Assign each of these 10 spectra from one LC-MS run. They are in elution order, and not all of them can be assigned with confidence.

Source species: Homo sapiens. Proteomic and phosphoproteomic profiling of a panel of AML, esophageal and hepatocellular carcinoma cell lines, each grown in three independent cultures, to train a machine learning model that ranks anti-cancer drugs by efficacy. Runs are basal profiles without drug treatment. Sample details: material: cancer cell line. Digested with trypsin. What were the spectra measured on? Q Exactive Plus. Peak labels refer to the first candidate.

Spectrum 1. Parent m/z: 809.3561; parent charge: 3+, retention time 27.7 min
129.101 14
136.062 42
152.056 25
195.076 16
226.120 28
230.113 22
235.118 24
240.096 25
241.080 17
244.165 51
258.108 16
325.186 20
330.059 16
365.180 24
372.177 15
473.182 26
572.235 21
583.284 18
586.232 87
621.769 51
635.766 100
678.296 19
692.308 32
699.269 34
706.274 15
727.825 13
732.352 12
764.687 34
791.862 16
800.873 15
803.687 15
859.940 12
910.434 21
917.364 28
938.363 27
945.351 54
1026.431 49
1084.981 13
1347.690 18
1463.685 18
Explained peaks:
y2+ +PK 244.165
y7+ 699.269
y10+ +AQQ 1026.431
y14+ 1463.685
y14++ 732.352
y15++ +H 800.873
y20++ 1084.981
b2+ +QE 258.108
y1-H2O+ 129.101
y8-H3PO4++ 365.180
y9-NH3+ 938.363
b2-H2O+ 240.096
b2-NH3+ 241.080
b8-H2O+ 945.351
b8-H2O++ 473.182
b10-NH3++ 586.232
b11-NH3++ 635.766
b12-NH3++ 692.308
b13-NH3++ 727.825
b14-NH3++ 791.862
a2+ 230.113
parent-NH3+++ 803.687
internal PQ 226.120
internal PH 235.118
internal PQV 325.186
internal PHH 372.177
Top candidate: QESC[+57.0215]SPHHPQVLAQQGSGSS[+79.9663]PK
Posterior probability: 65%
Not ruled out: QESC[+57.0215]SPHHPQVLAQQGS[+79.9663]GSSPK (prob. 15%); QESC[+57.0215]SPHHPQVLAQQGSGS[+79.9663]SPK (prob. 10%)

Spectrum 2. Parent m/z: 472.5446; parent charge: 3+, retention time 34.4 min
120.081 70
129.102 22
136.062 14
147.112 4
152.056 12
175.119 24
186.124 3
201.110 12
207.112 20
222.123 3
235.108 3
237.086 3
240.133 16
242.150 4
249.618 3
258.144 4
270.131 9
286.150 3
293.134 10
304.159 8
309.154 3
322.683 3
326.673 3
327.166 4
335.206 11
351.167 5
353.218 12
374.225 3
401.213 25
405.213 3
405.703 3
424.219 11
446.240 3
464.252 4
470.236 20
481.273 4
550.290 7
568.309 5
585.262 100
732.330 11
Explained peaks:
y1+ +R 175.119
y2+ +E 304.159
y3+ +P 401.213
y3++ 201.110
b2+ +EK 258.144
y2-H2O+ 286.150
y4-H3PO4+ 470.236
y5-H3PO4+ 585.262
y5-H3PO4++ 293.134
y6-H3PO4+ 732.330
b2-H2O+ 240.133
b3-H2O+ 353.218
b4-H2O+ 481.273
b5-H2O+ 568.309
internal SF-CO 207.112
internal SF 235.108
internal LQ 242.150
Imm-F 120.081
Top candidate: EKLQSFDS[+79.9663]PER
Posterior probability: 98%
Elemental formula: C57H91N16O24P | Calculated monoisotopic mass: 1414.6130 Da | Share of listed intensity explained: 72%

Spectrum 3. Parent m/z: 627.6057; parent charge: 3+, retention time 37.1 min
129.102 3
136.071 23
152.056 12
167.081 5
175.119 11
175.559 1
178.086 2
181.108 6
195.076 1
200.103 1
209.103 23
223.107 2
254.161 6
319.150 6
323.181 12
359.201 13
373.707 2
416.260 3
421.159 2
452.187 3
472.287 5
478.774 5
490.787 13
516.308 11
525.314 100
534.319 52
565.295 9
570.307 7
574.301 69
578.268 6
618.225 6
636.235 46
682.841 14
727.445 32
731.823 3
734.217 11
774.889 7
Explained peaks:
y1+ +R 175.119
y4+ +GIA 416.260
y7+ +PTL 727.445
y10++ +PRS[+79.9663] 574.301
b2+ +HA 209.103
b4+ +QD 452.187
b6+ +S[+79.9663]D 734.217
y10-H3PO4++ 525.314
y10-H2O++ 565.295
b3-H2O+ 319.150
b6-H3PO4+ 636.235
a2+ 181.108
internal AQ 200.103
internal PR 254.161
internal PRS[+79.9663] 421.159
Top candidate: HAQDS[+79.9663]DPRS[+79.9663]PTLGIAR
Posterior probability: 90%
Elemental formula: C71H119N25O31P2 | Calculated monoisotopic mass: 1879.7979 Da | Share of listed intensity explained: 62%

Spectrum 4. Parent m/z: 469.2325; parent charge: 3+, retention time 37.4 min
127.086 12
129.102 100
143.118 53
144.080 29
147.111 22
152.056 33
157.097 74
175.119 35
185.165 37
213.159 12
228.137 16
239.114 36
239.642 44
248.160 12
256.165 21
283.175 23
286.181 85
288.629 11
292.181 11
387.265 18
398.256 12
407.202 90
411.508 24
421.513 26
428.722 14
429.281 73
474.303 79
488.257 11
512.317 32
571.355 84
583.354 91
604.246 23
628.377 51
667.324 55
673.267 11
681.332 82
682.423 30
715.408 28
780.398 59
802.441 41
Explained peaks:
y1+ +R 175.119
y4+ +SVL 474.303
y5+ +P 571.355
y5++ 286.181
y6+ +G 628.377
y7+ +S 715.408
y8+ +S 802.441
b2+ +HT 239.114
b5+ +S[+79.9663]VV 604.246
b4-H3PO4+ 407.202
b6-H2O+ 673.267
Top candidate: HTS[+79.9663]VVSSGPSVLR
Posterior probability: 95%
Elemental formula: C56H97N18O22P | Calculated monoisotopic mass: 1404.6762 Da | Share of listed intensity explained: 35%

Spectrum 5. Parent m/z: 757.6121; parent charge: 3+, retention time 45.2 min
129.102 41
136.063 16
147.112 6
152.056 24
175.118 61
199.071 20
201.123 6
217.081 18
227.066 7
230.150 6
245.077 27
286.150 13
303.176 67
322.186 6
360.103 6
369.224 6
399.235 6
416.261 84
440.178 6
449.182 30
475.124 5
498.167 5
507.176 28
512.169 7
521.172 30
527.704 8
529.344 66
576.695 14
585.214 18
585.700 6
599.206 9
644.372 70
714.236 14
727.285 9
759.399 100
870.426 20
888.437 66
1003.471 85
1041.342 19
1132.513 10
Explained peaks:
y1+ +R 175.118
y2+ +Q 303.176
y3+ +L 416.261
y4+ +L 529.344
y5+ +D 644.372
y6+ +D 759.399
y7+ +E 888.437
y8+ +D 1003.471
y9+ +E 1132.513
b2+ +KT 230.150
b5+ +S[+79.9663]SD 599.206
b6+ +D 714.236
y2-NH3+ 286.150
y3-NH3+ 399.235
y7-H2O+ 870.426
b9-H3PO4+ 1041.342
b9-H3PO4++ 521.172
b10-H3PO4++ 585.700
internal DE-CO 217.081
internal DE-H2O 227.066
internal DE 245.077
internal DDE 360.103
Top candidate: KTS[+79.9663]SDDES[+79.9663]EEDEDDLLQR
Posterior probability: 60%
Not ruled out: KTSS[+79.9663]DDES[+79.9663]EEDEDDLLQR (prob. 35%)

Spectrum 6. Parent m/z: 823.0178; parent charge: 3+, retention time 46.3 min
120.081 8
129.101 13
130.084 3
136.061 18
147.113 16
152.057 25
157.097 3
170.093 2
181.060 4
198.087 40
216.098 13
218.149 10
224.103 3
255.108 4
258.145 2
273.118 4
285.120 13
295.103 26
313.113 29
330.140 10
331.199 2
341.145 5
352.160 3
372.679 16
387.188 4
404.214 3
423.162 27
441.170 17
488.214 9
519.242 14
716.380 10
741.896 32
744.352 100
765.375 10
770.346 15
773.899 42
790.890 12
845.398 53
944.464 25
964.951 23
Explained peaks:
y1+ +K 147.113
y3+ +QE 404.214
y4+ +D 519.242
y6+ +PQ 744.352
y6++ 372.679
y7+ +T 845.398
y8+ +V 944.464
b4+ 313.113
b5+ +Q 441.170
y1-H2O+ 129.101
y1-NH3+ 130.084
y2-H2O+ 258.145
y3-NH3+ 387.188
y18-H3PO4++ 964.951
b4-H2O+ 295.103
b5-H2O+ 423.162
a3+ 198.087
a4+ 285.120
internal SQ 216.098
internal GSQ-H2O 255.108
internal GSQ 273.118
internal GGSQ 330.140
internal PQD 341.145
Imm-F 120.081
Top candidate: [-17.0265]-QGGSQPSSFS[+79.9663]PGQSQVTPQDQEK
Posterior probability: 55%
Not ruled out: [-17.0265]-QGGSQPSSFSPGQS[+79.9663]QVTPQDQEK (prob. 20%); [-17.0265]-QGGSQPSS[+79.9663]FSPGQSQVTPQDQEK (prob. 5%)

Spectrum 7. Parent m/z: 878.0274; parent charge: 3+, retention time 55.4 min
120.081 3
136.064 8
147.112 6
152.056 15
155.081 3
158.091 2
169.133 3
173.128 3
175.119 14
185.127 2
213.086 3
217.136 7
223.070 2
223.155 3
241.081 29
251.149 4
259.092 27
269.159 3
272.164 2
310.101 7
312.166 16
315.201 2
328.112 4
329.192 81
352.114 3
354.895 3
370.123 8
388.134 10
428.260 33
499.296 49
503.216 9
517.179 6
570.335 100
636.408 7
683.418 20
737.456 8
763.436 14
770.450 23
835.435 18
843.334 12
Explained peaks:
y1+ +R 175.119
y3+ +PG 329.192
y4+ +V 428.260
y5+ +A 499.296
y6+ +A 570.335
y7+ +I 683.418
y8+ +S 770.450
b4+ 503.216
y1-NH3+ 158.091
y3-NH3+ 312.166
a2+ 217.136
internal PG 155.081
internal IA 185.127
internal EE-H2O 241.081
internal EE 259.092
internal EEE-H2O 370.123
internal EEE 388.134
internal EEEE 517.179
Top candidate: IMEETS[+79.9663]GMEEEEEEESIAAVPGR
Posterior probability: 60%
Not ruled out: IMEET[+79.9663]SGMEEEEEEESIAAVPGR (prob. 25%)

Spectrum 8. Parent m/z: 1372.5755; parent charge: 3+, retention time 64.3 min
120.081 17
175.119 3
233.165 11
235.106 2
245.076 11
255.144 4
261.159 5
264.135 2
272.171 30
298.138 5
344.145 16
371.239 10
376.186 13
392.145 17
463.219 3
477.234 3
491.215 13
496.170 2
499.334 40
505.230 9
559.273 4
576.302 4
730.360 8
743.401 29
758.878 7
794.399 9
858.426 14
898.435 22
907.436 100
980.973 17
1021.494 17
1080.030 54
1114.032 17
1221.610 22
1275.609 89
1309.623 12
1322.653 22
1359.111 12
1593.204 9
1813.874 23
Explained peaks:
y1+ +R 175.119
y2+ +P 272.171
y3+ +V 371.239
y4+ +K 499.334
y6+ +ED 743.401
y7+ +D 858.426
y8+ +Y 1021.494
y10+ +SL 1221.610
y11+ +T 1322.653
y12++ +H 730.360
y13++ +G 758.878
y14++ +A 794.399
y16+ +PE 1813.874
y16++ 907.436
y17++ +F 980.973
y19++ +PT 1080.030
b2+ +IF 261.159
b3+ +D 376.186
b4+ +E 505.230
y2-NH3+ 255.144
y9-NH3++ 559.273
y16-H2O++ 898.435
y23-H3PO4++ 1275.609
y24-H3PO4++ 1359.111
a2+ 233.165
a4+ 477.234
internal FS 235.106
internal DE 245.076
internal PEA 298.138
internal DEV 344.145
internal FDE 392.145
internal FDEV 491.215
internal MGC[+57.0215]F 496.170
Imm-F 120.081
Top candidate: IFDEVMGC[+57.0215]FSDS[+79.9663]PPQS[+79.9663]PTFPEAGHTSLYDEDKVPR
Posterior probability: 95%
Elemental formula: C174H257N43O65P2S2 | Calculated monoisotopic mass: 4114.7043 Da | Share of listed intensity explained: 93%

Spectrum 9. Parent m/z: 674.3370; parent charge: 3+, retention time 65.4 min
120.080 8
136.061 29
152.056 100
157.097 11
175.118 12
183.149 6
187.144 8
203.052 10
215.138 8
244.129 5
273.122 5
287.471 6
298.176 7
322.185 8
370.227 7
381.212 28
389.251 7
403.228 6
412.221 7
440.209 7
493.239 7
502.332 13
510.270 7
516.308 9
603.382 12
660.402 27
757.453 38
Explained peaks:
y1+ +R 175.118
y3+ +TL 389.251
y4+ +L 502.332
y5+ +T 603.382
y6+ +G 660.402
y7+ +P 757.453
b3+ +SPL 298.176
y7-H2O++ 370.227
b4-H2O+ 381.212
a2+ 157.097
internal LT-CO 187.144
internal LT 215.138
Top candidate: SPLTILQDDNS[+79.9663]PGTLTLR
Posterior probability: 65%
Not ruled out: S[+79.9663]PLTILQDDNSPGTLTLR (prob. 15%); SPLT[+79.9663]ILQDDNSPGTLTLR (prob. 10%)

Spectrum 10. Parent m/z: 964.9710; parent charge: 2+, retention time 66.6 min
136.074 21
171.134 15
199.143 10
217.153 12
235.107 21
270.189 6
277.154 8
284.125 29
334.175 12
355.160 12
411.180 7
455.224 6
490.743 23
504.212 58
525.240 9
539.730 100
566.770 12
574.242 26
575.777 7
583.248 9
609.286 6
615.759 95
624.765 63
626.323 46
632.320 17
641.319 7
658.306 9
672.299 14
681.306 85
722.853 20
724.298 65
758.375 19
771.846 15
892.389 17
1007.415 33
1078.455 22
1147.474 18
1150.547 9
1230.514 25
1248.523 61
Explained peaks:
y2+ +VV 217.153
b2+ +RL 270.189
b6+ 724.298
b8+ +PA 892.389
b9+ +D 1007.415
b9++ 504.212
b10+ +A 1078.455
b10++ 539.730
b11++ +S 583.248
b14++ +TIY 771.846
y2-H2O+ 199.143
b6-H3PO4+ 626.323
b9-H3PO4++ 455.224
b10-H3PO4++ 490.743
b11-H2O+ 1147.474
b11-H2O++ 574.242
b12-H2O+ 1248.523
b12-H2O++ 624.765
b13-H3PO4++ 641.319
b13-H2O++ 681.306
b14-H3PO4++ 722.853
b15-H3PO4++ 758.375
internal YA 235.107
internal IY 277.154
internal ADP 284.125
internal YAV 334.175
internal ADPA 355.160
Imm-Y 136.074
Top candidate: RLS[+79.9663]TADPADASTIYAVVV
Posterior probability: 60%
Not ruled out: RLST[+79.9663]ADPADASTIYAVVV (prob. 40%)